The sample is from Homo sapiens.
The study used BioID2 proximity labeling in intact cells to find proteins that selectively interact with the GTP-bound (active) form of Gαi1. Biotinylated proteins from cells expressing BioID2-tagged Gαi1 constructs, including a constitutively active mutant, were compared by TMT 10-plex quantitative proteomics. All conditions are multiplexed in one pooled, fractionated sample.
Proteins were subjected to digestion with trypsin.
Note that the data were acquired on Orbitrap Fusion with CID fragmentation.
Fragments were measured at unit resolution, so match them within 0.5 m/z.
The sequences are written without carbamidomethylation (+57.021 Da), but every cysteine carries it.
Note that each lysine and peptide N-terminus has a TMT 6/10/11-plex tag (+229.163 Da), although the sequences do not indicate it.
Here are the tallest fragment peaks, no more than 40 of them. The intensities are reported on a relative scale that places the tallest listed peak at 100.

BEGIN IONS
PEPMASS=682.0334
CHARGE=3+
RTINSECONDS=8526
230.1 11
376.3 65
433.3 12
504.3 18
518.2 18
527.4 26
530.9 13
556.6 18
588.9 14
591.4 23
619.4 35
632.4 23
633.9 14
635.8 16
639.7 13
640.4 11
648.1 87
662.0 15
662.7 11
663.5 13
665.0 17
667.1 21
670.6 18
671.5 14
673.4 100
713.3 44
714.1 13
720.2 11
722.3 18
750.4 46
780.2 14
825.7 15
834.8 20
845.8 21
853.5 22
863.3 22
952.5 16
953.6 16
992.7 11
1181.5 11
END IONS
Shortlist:
  TMDYLVTQIMDQK (99%)
Calculated mass: 2043.0786 Da
Matched intensity: 47%
Backbone bonds with an ion: 8 of 12
Protein match: Germinal-center associated nuclear protein (MCM3AP, O60318)
Peak labels: 376.3 is y1, 504.3 is y2, 527.4 is b7++, 591.4 is b8++, 619.4 is y3, 648.1 is b9++, 713.3 is b10++, 722.3 is b4-H2O, 750.4 is y4, 834.8 is b12++, 853.5 is b5, 952.5 is b6, 1181.5 is b8